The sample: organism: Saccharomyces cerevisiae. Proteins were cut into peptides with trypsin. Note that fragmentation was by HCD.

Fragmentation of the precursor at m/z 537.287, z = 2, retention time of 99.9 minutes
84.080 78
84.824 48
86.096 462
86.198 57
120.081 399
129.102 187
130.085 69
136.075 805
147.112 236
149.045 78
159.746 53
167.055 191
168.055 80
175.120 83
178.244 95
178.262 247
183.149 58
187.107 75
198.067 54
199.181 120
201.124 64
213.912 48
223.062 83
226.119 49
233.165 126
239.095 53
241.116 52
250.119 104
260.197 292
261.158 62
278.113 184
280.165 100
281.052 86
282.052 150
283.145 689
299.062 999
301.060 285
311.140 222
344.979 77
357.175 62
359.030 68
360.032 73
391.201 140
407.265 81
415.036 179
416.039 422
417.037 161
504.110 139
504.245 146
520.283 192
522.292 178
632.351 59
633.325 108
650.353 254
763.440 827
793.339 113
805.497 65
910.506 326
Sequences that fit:
#1 YFIQDFIK: 0.99
Mods: none; Chemical formula: C54H76N10O13; Monoisotopic mass: 1072.5593 Da; Share of listed intensity explained: 52%; Bond coverage: 7 of 7; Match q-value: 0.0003; Stretches of unproven order: none
Labelled peaks: 84.080 is imm K-NH3 | 86.096 is imm L/I | 120.081 is imm F | 129.102 is y1-H2O | 130.085 is y1-NH3 | 136.075 is imm Y | 147.112 is y1 | 233.165 is int(FI-CO) | 260.197 is y2 | 261.158 is int(FI) | 283.145 is a2 | 311.140 is b2 | 357.175 is int(IQD) | 407.265 is y3 | 504.245 is int(FIQD) | 522.292 is y4 | 633.325 is y5-NH3 | 650.353 is y5 | 763.440 is y6 | 910.506 is y7